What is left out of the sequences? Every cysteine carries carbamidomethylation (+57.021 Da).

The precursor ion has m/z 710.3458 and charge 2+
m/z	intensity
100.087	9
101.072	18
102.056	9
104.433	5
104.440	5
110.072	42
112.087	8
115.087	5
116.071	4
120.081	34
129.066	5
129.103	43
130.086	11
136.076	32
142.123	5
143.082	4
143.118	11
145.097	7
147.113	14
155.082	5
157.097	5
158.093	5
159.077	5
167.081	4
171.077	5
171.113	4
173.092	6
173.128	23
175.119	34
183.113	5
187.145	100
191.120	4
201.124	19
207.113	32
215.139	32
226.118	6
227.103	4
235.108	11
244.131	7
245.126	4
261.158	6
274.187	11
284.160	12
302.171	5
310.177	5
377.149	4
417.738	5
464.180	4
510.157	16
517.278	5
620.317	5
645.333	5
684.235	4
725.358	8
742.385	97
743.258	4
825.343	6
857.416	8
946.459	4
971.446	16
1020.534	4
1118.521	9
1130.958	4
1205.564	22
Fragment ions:
ion	m/z
y1 +R	175.119
y2 +V	274.187
y4 +NE	517.278
y5 +Q	645.333
y6 +P	742.385
y7 +D	857.416
y8 +N	971.446
y9 +F	1118.521
y10 +S	1205.564
b2 +TL	215.139
b3 +S	302.171
y1-NH3	158.093
y6-NH3	725.358
b3-H2O	284.160
a2	187.145
int(LS-CO)	173.128
int(LS-H2O)	183.113
int(LS)	201.124
int(SF-CO)	207.113
int(PQ)	226.118
int(SF)	235.108
int(FND)	377.149
int(SFND)	464.180
immonium Q	101.072
immonium E	102.056
immonium R-NH3	112.087
immonium F	120.081
Ranking:
1) TLSFNDPQNEVR [very high]
Mods: none
Chemical formula: C60H94N18O22
Monoisotopic mass: 1418.6790 Da
Error: -1.4 ppm
Intensity explained: 63%
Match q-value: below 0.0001
Taxon: Bordetella bronchiseptica
Measured neutral mass: 1418.677 Da
Stretches of unproven order: T1-L2, N9-E10

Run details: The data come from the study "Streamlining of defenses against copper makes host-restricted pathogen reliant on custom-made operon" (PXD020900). In terms of species, the sample is from Bordetella bronchiseptica. Experimental condition: material: cells; medium: Stainer-Scholte medium. The proteins had been digested by trypsin. The data come from Q Exactive.